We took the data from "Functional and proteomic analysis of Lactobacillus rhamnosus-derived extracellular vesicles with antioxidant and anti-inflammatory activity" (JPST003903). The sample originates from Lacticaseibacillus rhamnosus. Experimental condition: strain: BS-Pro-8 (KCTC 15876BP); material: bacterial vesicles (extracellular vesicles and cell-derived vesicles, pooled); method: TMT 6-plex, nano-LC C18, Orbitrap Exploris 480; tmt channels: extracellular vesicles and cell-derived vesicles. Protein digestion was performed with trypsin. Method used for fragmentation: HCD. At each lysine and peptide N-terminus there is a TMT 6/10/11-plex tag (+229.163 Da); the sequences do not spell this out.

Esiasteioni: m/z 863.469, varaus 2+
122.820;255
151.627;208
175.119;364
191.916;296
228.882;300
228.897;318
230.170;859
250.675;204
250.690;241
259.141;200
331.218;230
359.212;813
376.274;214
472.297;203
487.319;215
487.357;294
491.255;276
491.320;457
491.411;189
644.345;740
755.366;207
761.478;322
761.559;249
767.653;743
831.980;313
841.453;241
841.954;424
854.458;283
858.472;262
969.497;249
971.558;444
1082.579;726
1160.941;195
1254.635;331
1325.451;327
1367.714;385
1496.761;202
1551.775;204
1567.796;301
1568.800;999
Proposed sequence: EIGDITLYTAGSTR
Estimated confidence: near certain
Alternative assignments: nothing close
Formula: C72[13C]4H125N18[15N]O26 | Intensity explained: 46% | Measured neutral mass: 1724.923 Da
Peak assignments:
- 175.119: y1
- 491.255: y5
- 755.366: y7
- 969.497: y9
- 1082.579: y10
- 1254.635: y12
- 1367.714: y13
- 359.212: b1
- 472.297: b2
- 644.345: b4
- 858.472: b6
- 971.558: b7
- 259.141: y2-NH3
- 331.218: a1
- 854.458: p-H2O++
- 230.170: whole tag